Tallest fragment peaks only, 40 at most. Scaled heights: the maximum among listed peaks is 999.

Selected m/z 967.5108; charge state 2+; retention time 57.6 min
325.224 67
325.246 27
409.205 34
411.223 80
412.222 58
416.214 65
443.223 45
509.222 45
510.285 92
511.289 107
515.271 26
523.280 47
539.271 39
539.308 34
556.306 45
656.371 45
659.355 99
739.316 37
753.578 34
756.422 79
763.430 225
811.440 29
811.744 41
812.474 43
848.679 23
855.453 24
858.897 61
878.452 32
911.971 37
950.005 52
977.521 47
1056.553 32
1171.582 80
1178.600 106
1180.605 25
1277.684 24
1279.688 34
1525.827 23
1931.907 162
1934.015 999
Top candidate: LQGTGVTVNSVDPGVVYTK 0.90
Calculated mass: 1933.0157 Da | Mass error: -4.4 ppm | Bond coverage: 8 of 18 | Precursor neutral mass: 1933.007 Da | Order not fixed by the main ion series: L1-V6, N9-S10, P13-V15, Y17-K19
Annotation:
- y3, 411.223
- y4, 510.285
- b6-17, 539.271
- b6, 556.306
- b8, 756.422
- y7, 763.430
- y8, 878.452
- y9, 977.521
- b11, 1056.553
- b12, 1171.582
- y11, 1178.600
- y12, 1277.684
- precursor, 1934.015

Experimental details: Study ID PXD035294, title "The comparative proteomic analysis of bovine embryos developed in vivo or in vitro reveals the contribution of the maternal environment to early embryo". Sample organism: Bos taurus. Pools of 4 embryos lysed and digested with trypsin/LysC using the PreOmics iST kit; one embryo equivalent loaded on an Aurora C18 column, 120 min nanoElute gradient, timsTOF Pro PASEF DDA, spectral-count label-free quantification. Experimental condition: material: pool of 4 embryos; time: 8-12 cell stage. Digested with trypsin. Spectra were acquired on timsTOF.